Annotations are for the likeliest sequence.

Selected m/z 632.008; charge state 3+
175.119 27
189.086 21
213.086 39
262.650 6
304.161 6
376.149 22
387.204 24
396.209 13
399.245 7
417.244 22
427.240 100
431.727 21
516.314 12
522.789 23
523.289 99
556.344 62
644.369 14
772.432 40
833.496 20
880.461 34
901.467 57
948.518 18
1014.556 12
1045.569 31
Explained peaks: y1 (175.119) | internal-TS (189.086) | b6 2+ (262.650) | y2 (304.161) | b9-H2O 2+ (396.209) | a5 (399.245) | y3 (417.244) | b5 (427.240) | b10-H2O 2+ (431.727) | y4 (516.314) | y5 (644.369) | y6 (772.432) | b10 (880.461) | y7 (901.467) | y8 (1014.556)
First choice: RGGGVPPTSALEQQVLER, very high
Formula: C80H136N26O27 | Share of listed intensity explained: 54% | Protein's organism: Pseudomonas putida

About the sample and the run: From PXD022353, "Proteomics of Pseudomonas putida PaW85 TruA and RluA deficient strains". This one is from Pseudomonas putida KT2440. Protein digestion was performed with trypsin. Instrument = LTQ Orbitrap XL.